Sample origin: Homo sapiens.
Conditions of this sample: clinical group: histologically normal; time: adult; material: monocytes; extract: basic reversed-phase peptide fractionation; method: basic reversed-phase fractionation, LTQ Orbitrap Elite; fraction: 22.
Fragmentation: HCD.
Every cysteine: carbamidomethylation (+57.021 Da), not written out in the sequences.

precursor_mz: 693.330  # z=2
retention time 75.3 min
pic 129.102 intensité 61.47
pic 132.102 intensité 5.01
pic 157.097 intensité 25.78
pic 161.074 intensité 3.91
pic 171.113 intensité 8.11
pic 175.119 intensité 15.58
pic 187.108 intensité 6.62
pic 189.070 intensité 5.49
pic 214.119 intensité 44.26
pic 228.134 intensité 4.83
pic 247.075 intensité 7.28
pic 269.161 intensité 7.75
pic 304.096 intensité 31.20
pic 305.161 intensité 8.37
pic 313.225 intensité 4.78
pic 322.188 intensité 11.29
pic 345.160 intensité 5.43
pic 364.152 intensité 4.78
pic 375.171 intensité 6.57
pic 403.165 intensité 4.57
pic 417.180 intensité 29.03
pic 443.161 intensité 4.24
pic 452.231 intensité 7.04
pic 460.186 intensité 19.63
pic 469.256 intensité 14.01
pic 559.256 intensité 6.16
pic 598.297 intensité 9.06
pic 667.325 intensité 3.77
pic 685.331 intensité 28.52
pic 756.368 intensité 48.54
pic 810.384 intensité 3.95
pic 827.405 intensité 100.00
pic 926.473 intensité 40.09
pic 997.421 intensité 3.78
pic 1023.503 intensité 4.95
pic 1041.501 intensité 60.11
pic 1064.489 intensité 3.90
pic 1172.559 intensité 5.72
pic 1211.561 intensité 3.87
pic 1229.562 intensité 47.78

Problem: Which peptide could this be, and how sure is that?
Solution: (+43.01)-IGMDVAASEFFR
ID confidence: firm, 99%

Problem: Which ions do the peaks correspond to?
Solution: y(1) 175.119, y(2) 322.188, y(3) 469.256, y(4) 598.297, y(5) 685.331, y(6) 756.368, y(7) 827.405, y(8) 926.473, y(9) 1041.501, y(11) 1229.562, b(1) 157.097, b(2) 214.119, b(3) 345.160, b(4) 460.186, b(5) 559.256, y(2)-NH3 305.161, y(3)-NH3 452.231, y(5)-H2O 667.325, y(7)-NH3 810.384, a(1) 129.102, internal-GM-CO 161.074, internal-VA 171.113, internal-GM 189.070, internal-MD 247.075, internal-GMD 304.096, internal-SEF 364.152, internal-GMDV 403.165, internal-MDVA 417.180

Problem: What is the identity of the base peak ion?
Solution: m/z: 827.405 | Ion: y(7) | Description: the last 7 residues (AASEFFR), charge 1+

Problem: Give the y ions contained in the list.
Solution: y1, y2, y3, y4, y5, y6, y7, y8, y9 and y11.

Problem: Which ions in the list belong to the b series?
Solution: b1, b2, b3, b4 and b5.